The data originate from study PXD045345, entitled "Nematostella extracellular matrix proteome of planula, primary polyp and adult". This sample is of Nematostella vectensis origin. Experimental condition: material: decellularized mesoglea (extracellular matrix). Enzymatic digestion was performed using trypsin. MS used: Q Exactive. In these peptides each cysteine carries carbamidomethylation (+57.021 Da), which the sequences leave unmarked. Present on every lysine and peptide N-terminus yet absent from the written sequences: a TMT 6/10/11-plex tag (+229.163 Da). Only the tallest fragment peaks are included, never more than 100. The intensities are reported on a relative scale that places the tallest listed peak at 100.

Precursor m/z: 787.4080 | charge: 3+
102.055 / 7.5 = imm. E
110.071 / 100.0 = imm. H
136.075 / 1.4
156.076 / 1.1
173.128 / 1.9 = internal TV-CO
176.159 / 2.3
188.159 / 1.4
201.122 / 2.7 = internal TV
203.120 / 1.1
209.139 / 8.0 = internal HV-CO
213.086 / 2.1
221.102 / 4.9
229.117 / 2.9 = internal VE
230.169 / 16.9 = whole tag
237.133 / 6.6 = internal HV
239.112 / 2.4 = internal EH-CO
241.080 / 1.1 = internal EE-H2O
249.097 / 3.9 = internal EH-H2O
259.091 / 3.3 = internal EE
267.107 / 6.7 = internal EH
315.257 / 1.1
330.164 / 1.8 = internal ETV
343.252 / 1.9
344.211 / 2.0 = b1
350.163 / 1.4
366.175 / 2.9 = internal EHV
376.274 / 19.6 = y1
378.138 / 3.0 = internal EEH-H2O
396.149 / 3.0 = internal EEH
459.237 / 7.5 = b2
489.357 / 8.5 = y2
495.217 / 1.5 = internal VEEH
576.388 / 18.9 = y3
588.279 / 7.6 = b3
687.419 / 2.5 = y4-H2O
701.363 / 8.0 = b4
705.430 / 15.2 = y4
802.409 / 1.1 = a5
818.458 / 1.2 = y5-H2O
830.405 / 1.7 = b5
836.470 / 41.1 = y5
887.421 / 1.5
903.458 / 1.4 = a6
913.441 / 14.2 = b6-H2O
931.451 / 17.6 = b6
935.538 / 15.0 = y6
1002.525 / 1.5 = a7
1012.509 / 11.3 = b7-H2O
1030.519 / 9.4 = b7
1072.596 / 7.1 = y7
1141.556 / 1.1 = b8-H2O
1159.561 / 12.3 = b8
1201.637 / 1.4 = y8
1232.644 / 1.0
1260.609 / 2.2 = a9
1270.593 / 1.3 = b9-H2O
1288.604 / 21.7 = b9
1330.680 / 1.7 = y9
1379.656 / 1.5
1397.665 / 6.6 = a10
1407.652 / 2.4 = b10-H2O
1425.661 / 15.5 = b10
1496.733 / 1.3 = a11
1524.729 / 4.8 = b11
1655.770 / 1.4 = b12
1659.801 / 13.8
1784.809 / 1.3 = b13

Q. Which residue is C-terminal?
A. Lysine, symbol K.

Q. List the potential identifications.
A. NDELETVEEHVMESLK
Confidence in the match: confident
Also possible: none close

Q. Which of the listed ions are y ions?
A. y1, y2, y3, y4, y5, y6, y7, y8 and y9.

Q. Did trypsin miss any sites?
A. None were missed.

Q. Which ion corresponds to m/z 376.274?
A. The peak at m/z 376.274 is the ion y1, which here means the last residue (K), charge 1+.

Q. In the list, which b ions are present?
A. b1, b2, b3, b4, b5, b6, b7, b8, b9, b10, b11, b12 and b13.